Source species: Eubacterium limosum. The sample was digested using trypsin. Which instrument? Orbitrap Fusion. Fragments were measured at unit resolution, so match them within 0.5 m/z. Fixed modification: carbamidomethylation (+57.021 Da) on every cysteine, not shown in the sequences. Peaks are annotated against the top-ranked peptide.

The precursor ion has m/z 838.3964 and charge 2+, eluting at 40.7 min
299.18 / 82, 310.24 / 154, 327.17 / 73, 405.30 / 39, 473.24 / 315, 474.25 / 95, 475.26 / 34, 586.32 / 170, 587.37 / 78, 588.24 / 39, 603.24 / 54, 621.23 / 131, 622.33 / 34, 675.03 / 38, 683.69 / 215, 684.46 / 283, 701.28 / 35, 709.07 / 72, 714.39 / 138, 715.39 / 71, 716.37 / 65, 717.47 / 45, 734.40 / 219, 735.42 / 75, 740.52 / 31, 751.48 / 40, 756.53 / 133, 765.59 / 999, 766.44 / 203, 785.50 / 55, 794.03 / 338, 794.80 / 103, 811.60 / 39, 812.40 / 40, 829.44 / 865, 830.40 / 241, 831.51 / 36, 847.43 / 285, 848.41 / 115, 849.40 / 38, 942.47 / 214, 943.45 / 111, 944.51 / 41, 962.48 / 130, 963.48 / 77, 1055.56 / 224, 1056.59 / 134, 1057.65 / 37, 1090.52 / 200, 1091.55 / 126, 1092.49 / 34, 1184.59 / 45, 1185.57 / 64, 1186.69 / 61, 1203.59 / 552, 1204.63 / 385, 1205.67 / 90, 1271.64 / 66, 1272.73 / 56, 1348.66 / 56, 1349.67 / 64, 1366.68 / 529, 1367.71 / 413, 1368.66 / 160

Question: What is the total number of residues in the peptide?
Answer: Peptide length = 14 residues.

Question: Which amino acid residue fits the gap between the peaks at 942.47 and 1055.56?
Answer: Gap: 113.09 | Match: leucine or isoleucine (L/I) | Residue mass: 113.08

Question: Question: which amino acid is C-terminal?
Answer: Alanine [A].

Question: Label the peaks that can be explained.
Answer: 310.24 -> y3 +YGA, 473.24 -> y4 +Y, 586.32 -> y5 +I, 714.39 -> y6 +Q, 942.47 -> y8 +LD, 1055.56 -> y9 +L, 1184.59 -> y10 +E, 1271.64 -> y11 +S, 405.30 -> b3 +EQF, 621.23 -> b5 +SE, 734.40 -> b6 +L, 847.43 -> b7 +L, 962.48 -> b8 +D, 1090.52 -> b9 +Q, 1203.59 -> b10 +I, 1366.68 -> b11 +Y, 812.40 -> y7-NH3, 603.24 -> b5-H2O, 1185.57 -> b10-H2O, 1348.66 -> b11-H2O, 1349.67 -> b11-NH3, 587.37 -> y5 iso1, 622.33 -> b5 iso1, 715.39 -> y6 iso1, 735.42 -> b6 iso1, 848.41 -> b7 iso1, 943.45 -> y8 iso1, 963.48 -> b8 iso1, 1056.59 -> y9 iso1, 1091.55 -> b9 iso1, 1204.63 -> b10 iso1, 1272.73 -> y11 iso1, 1367.71 -> b11 iso1

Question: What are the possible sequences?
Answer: EQFSELLDQIYYGA
Confidence: almost certain

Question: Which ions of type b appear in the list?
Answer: b3, b5, b6, b7, b8, b9, b10 and b11.

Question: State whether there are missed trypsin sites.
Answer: Missed cleavages: none.